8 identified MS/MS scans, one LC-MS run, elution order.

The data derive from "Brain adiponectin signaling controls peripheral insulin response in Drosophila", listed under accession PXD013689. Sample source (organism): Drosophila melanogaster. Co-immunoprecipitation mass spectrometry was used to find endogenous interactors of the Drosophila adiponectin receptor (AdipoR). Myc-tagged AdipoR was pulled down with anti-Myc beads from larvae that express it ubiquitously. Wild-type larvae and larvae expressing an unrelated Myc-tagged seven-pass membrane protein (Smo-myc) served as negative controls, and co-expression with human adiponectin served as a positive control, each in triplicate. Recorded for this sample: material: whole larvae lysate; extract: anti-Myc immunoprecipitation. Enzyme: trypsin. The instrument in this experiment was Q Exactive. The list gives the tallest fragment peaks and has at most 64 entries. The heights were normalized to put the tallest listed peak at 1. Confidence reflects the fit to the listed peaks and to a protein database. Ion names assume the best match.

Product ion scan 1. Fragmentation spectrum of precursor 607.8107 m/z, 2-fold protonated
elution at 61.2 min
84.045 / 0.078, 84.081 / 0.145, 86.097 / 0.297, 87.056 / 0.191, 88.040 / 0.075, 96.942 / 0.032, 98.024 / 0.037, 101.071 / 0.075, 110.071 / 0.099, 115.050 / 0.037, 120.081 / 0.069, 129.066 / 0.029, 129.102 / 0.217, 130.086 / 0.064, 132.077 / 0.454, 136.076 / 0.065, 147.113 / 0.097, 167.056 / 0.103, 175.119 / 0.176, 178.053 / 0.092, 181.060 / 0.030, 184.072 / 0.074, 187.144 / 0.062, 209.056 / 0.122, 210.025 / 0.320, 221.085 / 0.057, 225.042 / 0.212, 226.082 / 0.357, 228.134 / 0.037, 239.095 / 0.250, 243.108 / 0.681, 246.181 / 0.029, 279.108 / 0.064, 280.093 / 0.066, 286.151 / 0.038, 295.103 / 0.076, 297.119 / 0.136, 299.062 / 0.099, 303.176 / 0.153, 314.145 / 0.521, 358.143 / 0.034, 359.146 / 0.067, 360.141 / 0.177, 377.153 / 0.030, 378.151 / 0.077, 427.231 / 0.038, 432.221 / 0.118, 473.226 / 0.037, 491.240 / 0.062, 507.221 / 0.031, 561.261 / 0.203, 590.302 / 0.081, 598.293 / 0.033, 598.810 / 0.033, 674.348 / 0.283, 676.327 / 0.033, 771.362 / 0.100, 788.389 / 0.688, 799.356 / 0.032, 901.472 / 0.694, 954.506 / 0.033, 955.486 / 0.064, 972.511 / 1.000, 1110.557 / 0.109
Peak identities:
| m/z | ion |
|---|---|
| 175.119 | y1 |
| 303.176 | y2 |
| 432.221 | y3 |
| 561.261 | y4 |
| 674.348 | y5 |
| 788.389 | y6 |
| 901.472 | y7 |
| 972.511 | y8 |
| 243.108 | b2 |
| 314.145 | b3 |
| 427.231 | b4 |
| 771.362 | y6-NH3 |
| 954.506 | y8-H2O |
| 955.486 | y8-NH3 |
| 226.082 | b2-NH3 |
| 297.119 | b3-NH3 |
| 87.056 | a1 |
| 286.151 | a3 |
| 598.810 | precursor-H2O++ |
| 228.134 | internal LN |
| 84.045 | imm. E-H2O |
| 86.097 | imm. L/I |
| 101.071 | imm. Q |
Suggested sequence: NQALNLEEQR, confident
Monoisotopic mass: 1213.6051 Da
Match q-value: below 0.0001

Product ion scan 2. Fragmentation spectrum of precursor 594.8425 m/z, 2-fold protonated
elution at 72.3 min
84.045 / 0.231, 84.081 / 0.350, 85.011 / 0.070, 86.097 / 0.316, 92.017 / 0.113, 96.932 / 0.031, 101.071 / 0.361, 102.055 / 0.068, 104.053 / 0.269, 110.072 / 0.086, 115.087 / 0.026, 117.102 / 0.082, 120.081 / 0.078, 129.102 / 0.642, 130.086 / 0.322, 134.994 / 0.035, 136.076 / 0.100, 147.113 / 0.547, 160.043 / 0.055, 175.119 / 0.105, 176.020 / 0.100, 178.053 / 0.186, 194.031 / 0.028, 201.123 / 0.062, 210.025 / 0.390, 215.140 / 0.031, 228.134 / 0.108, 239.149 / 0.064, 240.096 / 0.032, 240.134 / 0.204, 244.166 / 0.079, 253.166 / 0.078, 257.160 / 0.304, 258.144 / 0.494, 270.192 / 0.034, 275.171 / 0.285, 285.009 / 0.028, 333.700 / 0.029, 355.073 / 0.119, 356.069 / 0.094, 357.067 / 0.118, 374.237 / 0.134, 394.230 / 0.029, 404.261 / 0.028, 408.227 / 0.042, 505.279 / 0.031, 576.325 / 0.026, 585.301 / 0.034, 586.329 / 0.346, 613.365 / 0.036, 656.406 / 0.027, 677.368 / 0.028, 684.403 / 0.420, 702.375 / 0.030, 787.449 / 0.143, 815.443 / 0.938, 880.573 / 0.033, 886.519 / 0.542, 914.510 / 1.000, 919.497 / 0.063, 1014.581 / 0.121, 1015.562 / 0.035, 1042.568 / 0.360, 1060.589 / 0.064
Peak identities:
| m/z | ion |
|---|---|
| 147.113 | y1 |
| 275.171 | y2 |
| 374.237 | y3 |
| 505.279 | y4 |
| 677.368 | y6 |
| 919.497 | y8 |
| 270.192 | b2 |
| 613.365 | b5 |
| 684.403 | b6 |
| 815.443 | b7 |
| 408.227 | b7++ |
| 914.510 | b8 |
| 1042.568 | b9 |
| 129.102 | y1-H2O |
| 130.086 | y1-NH3 |
| 257.160 | y2-H2O |
| 258.144 | y2-NH3 |
| 253.166 | b2-NH3 |
| 333.700 | b6-H2O++ |
| 656.406 | a6 |
| 787.449 | a7 |
| 886.519 | a8 |
| 1014.581 | a9 |
| 586.329 | precursor-NH3++ |
| 215.140 | internal LT |
| 228.134 | internal VQ |
| 84.045 | imm. E-H2O |
| 84.081 | imm. K-NH3 |
| 86.097 | imm. L/I |
| 101.071 | imm. Q |
| 102.055 | imm. E |
| 104.053 | imm. M |
Suggested sequence: IRELTAMVQK, confident
Monoisotopic mass: 1187.6696 Da
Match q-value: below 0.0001

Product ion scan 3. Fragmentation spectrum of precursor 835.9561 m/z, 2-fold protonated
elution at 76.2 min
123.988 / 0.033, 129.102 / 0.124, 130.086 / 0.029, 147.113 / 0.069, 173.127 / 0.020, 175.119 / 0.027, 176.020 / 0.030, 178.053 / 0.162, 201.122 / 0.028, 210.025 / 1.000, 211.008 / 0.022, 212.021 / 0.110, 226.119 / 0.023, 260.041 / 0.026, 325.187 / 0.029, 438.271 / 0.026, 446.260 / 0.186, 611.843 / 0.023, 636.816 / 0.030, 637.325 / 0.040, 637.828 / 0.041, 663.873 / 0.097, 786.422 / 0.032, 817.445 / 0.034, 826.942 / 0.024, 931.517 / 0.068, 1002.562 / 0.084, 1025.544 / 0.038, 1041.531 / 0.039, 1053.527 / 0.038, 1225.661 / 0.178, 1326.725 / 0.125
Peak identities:
| m/z | ion |
|---|---|
| 147.113 | y1 |
| 446.260 | y4 |
| 931.517 | y8 |
| 1002.562 | y9 |
| 1326.725 | y12 |
| 663.873 | y12++ |
| 786.422 | y15++ |
| 201.122 | b2 |
| 1225.661 | b12 |
| 129.102 | y1-H2O |
| 130.086 | y1-NH3 |
| 173.127 | a2 |
| 826.942 | precursor-H2O++ |
| 325.187 | internal PNL |
Suggested sequence: VTGSPNLATLRDPTTK, probable
Monoisotopic mass: 1669.8999 Da
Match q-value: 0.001
Protein's organism: Drosophila melanogaster

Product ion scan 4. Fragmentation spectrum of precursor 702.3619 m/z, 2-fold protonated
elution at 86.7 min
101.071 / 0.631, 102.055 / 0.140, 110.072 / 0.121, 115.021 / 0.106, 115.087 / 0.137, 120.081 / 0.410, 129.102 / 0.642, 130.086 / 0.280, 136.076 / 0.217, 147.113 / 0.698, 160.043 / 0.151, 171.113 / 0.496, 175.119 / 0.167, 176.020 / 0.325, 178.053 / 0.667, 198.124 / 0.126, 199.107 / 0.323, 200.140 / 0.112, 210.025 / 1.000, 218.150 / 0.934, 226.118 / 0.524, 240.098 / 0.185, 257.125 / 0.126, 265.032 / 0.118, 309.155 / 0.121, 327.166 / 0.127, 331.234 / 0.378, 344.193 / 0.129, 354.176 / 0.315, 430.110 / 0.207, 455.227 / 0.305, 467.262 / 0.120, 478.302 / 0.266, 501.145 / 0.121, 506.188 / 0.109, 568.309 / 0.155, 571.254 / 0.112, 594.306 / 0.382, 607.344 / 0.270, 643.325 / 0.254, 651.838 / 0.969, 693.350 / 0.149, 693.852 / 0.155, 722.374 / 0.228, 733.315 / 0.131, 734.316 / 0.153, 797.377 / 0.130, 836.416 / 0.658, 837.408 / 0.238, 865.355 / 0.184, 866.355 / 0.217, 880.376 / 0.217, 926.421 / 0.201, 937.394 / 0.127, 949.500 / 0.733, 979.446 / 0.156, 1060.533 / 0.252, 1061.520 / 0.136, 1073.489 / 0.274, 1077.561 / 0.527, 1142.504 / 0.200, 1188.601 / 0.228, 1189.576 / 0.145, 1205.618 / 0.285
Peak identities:
| m/z | ion |
|---|---|
| 147.113 | y1 |
| 218.150 | y2 |
| 331.234 | y3 |
| 478.302 | y4 |
| 607.344 | y5 |
| 722.374 | y6 |
| 836.416 | y7 |
| 949.500 | y8 |
| 1077.561 | y9 |
| 1205.618 | y10 |
| 651.838 | y11++ |
| 199.107 | b2 |
| 327.166 | b3 |
| 455.227 | b4 |
| 568.309 | b5 |
| 797.377 | b7 |
| 926.421 | b8 |
| 1073.489 | b9 |
| 129.102 | y1-H2O |
| 130.086 | y1-NH3 |
| 200.140 | y2-H2O |
| 1060.533 | y9-NH3 |
| 594.306 | y10-H2O++ |
| 643.325 | y11-NH3++ |
| 309.155 | b3-H2O |
| 171.113 | a2 |
| 693.350 | precursor-H2O++ |
| 693.852 | precursor-NH3++ |
| 198.124 | internal PQ-CO |
| 226.118 | internal PQ |
| 257.125 | internal QQ |
| 354.176 | internal PQQ |
| 467.262 | internal PQQL |
| 506.188 | internal NDEF |
| 101.071 | imm. Q |
| 102.055 | imm. E |
| 120.081 | imm. F |
Suggested sequence: TPQQLNDEFIAK, confident
Monoisotopic mass: 1402.7092 Da
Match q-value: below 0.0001
Protein's organism: Drosophila melanogaster

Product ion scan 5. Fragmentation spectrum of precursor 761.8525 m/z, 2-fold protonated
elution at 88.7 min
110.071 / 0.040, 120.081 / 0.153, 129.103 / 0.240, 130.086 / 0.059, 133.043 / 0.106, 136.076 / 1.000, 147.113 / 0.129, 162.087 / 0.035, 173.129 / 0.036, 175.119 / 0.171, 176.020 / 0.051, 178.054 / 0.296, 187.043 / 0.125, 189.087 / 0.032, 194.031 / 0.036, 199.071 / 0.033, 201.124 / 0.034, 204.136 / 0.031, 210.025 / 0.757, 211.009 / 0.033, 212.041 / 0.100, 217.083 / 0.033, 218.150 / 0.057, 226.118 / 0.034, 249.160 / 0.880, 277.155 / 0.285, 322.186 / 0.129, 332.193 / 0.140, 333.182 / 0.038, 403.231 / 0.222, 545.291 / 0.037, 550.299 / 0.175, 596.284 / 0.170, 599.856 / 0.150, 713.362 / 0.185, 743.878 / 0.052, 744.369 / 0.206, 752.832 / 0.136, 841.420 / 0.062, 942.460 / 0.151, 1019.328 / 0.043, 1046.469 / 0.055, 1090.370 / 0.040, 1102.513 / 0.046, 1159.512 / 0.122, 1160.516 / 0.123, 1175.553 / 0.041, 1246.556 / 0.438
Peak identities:
| m/z | ion |
|---|---|
| 147.113 | y1 |
| 218.150 | y2 |
| 332.193 | y3 |
| 403.231 | y4 |
| 550.299 | y5 |
| 713.362 | y6 |
| 841.420 | y7 |
| 942.460 | y8 |
| 1159.512 | y10 |
| 1246.556 | y11 |
| 277.155 | b2 |
| 129.103 | y1-H2O |
| 130.086 | y1-NH3 |
| 201.124 | y2-NH3 |
| 249.160 | a2 |
| 120.081 | imm. F |
| 133.043 | imm. C(cam) |
| 136.076 | imm. Y |
| 1160.516 | y10 M+1 |
Suggested sequence: YLSGC[Carbamidomethyl]TQYFANAK, confident
Monoisotopic mass: 1521.6922 Da
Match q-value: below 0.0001
Protein's organism: Drosophila melanogaster

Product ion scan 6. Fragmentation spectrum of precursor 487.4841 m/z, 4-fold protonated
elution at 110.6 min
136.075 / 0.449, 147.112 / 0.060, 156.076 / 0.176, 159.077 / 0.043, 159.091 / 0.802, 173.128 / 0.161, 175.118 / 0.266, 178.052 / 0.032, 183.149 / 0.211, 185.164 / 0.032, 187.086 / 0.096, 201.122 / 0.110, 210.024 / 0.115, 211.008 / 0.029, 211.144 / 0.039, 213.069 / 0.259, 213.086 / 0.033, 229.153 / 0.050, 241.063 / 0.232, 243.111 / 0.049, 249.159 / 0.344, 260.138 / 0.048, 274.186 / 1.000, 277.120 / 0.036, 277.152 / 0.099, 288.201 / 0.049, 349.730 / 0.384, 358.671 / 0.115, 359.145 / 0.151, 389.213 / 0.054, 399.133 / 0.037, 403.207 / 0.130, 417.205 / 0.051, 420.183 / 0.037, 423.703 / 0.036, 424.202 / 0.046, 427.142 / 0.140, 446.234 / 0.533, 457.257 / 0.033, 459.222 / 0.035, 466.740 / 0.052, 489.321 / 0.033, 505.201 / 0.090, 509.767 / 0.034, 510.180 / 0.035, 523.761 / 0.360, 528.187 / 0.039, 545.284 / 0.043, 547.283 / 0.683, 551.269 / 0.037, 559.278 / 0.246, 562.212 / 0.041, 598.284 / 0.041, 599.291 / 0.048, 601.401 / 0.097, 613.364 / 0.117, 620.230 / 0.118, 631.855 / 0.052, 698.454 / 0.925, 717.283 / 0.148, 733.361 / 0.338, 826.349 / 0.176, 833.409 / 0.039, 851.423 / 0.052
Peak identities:
| m/z | ion |
|---|---|
| 156.076 | y1 |
| 505.201 | y4 |
| 620.230 | y5 |
| 717.283 | y6 |
| 359.145 | y6++ |
| 201.122 | b2 |
| 599.291 | b5 |
| 833.409 | b7 |
| 417.205 | b7++ |
| 466.740 | b8++ |
| 523.761 | b9++ |
| 559.278 | b10++ |
| 173.128 | a2 |
| 562.212 | internal PDGYE |
| 136.075 | imm. Y |
Suggested sequence: SLFHNPHVNALPDGYEH, confident
Monoisotopic mass: 1945.9071 Da
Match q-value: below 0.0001
Protein's organism: Drosophila melanogaster

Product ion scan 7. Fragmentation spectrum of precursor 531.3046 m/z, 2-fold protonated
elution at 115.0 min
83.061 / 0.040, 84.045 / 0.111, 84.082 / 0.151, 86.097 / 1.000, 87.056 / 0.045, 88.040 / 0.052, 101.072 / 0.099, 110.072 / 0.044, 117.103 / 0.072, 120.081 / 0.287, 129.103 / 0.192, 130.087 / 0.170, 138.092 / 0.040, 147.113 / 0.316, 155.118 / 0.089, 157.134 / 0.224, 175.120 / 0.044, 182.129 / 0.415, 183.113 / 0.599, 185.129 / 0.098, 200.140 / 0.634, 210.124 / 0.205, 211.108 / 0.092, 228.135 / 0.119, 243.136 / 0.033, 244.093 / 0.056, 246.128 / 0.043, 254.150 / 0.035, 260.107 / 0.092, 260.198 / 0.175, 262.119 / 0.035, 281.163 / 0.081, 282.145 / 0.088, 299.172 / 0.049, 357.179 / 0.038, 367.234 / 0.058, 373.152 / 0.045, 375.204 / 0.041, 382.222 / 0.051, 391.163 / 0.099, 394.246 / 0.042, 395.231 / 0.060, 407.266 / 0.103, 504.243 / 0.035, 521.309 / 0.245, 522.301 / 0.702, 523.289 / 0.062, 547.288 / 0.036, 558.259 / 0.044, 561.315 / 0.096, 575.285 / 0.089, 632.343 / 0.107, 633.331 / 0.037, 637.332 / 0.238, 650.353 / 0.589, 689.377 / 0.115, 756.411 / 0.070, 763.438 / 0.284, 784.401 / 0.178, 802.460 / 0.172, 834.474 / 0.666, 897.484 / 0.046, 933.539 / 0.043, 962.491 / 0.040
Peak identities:
| m/z | ion |
|---|---|
| 147.113 | y1 |
| 260.198 | y2 |
| 407.266 | y3 |
| 521.309 | y4 |
| 650.353 | y5 |
| 763.438 | y6 |
| 382.222 | y6++ |
| 834.474 | y7 |
| 933.539 | y8 |
| 228.135 | b2 |
| 299.172 | b3 |
| 129.103 | y1-H2O |
| 130.087 | y1-NH3 |
| 632.343 | y5-H2O |
| 633.331 | y5-NH3 |
| 210.124 | b2-H2O |
| 211.108 | b2-NH3 |
| 281.163 | b3-H2O |
| 282.145 | b3-NH3 |
| 394.246 | b4-H2O |
| 395.231 | b4-NH3 |
| 523.289 | b5-H2O |
| 637.332 | b6-H2O |
| 784.401 | b7-H2O |
| 897.484 | b8-H2O |
| 101.072 | a1 |
| 200.140 | a2 |
| 522.301 | precursor-H2O++ |
| 157.134 | internal AL-CO |
| 185.129 | internal AL |
| 243.136 | internal LE |
| 244.093 | internal EN |
| 262.119 | internal NF |
| 357.179 | internal LEN |
| 373.152 | internal ENF-H2O |
| 375.204 | internal NFL |
| 391.163 | internal ENF |
| 504.243 | internal LENF |
| 84.045 | imm. E-H2O |
| 84.082 | imm. K-NH3 |
| 86.097 | imm. L/I |
| 87.056 | imm. N |
| 120.081 | imm. F |
Suggested sequence: QVALENFLK, confident
Monoisotopic mass: 1060.5917 Da
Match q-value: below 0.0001
Protein's organism: Drosophila melanogaster

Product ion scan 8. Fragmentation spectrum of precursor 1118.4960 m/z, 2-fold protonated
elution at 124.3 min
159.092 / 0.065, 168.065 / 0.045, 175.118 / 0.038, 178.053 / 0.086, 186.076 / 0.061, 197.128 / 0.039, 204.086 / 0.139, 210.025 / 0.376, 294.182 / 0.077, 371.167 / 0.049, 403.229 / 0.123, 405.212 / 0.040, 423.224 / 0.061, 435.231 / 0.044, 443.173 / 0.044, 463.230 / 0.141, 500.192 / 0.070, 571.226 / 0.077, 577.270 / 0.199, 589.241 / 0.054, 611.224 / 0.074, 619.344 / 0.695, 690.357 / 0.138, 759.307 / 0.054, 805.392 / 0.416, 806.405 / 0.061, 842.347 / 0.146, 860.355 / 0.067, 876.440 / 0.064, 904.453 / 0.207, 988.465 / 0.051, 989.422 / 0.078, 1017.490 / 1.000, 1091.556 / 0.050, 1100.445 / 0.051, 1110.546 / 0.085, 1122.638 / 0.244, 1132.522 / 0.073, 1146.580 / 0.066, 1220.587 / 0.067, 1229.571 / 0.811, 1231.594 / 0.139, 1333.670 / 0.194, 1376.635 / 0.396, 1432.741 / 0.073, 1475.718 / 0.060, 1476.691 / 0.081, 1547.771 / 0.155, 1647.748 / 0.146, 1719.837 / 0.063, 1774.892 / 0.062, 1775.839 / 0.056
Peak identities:
| m/z | ion |
|---|---|
| 294.182 | y2 |
| 423.224 | y3 |
| 619.344 | y5 |
| 1017.490 | y9 |
| 1132.522 | y10 |
| 1229.571 | y11 |
| 1376.635 | y12 |
| 1475.718 | y13 |
| 1647.748 | y15 |
| 1775.839 | y17 |
| 589.241 | b8 |
| 860.355 | b11 |
| 405.212 | y3-H2O |
| 443.173 | b6-H2O |
| 500.192 | b7-H2O |
| 571.226 | b8-H2O |
| 842.347 | b11-H2O |
| 989.422 | b12-H2O |
| 197.128 | internal PV |
Suggested sequence: SMGGGAGAGDVFPDPDGEPVEFK, probable
Monoisotopic mass: 2234.9790 Da
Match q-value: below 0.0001
Protein's organism: Drosophila melanogaster